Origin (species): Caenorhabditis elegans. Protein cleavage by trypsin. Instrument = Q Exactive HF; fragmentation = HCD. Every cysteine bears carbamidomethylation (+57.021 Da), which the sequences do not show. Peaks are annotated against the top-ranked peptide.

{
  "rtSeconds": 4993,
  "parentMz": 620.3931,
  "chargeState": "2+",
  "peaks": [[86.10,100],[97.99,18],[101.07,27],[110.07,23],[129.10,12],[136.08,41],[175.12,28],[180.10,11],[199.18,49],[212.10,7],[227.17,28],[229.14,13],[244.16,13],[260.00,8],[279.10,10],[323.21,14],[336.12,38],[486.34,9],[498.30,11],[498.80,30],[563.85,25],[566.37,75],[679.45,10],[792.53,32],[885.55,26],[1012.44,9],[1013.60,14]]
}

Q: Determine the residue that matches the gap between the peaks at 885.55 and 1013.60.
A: It works out to 128.05, which fits glutamine (Q) (residue mass 128.06).

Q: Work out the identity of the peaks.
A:
175.12 → y(1) +R
486.34 → y(4) +VVL
885.55 → y(8)
1013.60 → y(9) +Q
563.85 → y(10)^2+ +L
227.17 → b(2) +LL
498.30 → y(9)-H2O^2+
498.80 → y(9)-NH3^2+
199.18 → a(2)
86.10 → imm(L/I)
101.07 → imm(Q)

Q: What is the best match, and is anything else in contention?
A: LLQGDKVVVLR (very high, 99%)